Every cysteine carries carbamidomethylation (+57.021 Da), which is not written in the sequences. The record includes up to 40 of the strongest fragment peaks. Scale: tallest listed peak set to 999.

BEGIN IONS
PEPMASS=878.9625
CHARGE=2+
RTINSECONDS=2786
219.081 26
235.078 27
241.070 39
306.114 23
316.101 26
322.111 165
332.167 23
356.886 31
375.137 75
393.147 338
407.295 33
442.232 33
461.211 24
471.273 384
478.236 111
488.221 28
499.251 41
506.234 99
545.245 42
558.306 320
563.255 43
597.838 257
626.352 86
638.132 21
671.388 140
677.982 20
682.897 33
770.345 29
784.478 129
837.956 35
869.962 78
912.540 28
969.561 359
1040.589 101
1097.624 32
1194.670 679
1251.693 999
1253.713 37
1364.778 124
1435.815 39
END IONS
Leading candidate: SSM(ox)ALGPGAGQLLSPGAAR, probability 99%
Modifications: oxidation on M3
Elemental formula: C73H125N23O25S
Theoretical neutral mass: 1755.8938 Da
Protein's organism: Homo sapiens
Stretches of unproven order: S1-M3, P15-R19
Ion assignments: 471.273 = y_5; 558.306 = y_6; 671.388 = y_7; 784.478 = y_8; 912.540 = y_9; 969.561 = y_10; 1040.589 = y_11; 1097.624 = y_12; 1194.670 = y_13; 597.838 = y_13²⁺; 1251.693 = y_14; 626.352 = y_14²⁺; 1364.778 = y_15; 682.897 = y_15²⁺; 1435.815 = y_16; 322.111 = b_3; 393.147 = b_4; 506.234 = b_5; 563.255 = b_6; 375.137 = b_4-H2O; 442.232 = b_5-CH4SO; 488.221 = b_5-H2O; 545.245 = b_6-H2O; 478.236 = a_5; 869.962 = p-H2O²⁺; 219.081 = M(ox)A internal; 235.078 = SM(ox) internal; 306.114 = SM(ox)A internal; 332.167 = M(ox)AL internal

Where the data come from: The sample was sourced from Homo sapiens. Proteins were cut into peptides with trypsin. The peptide ions were fragmented by HCD.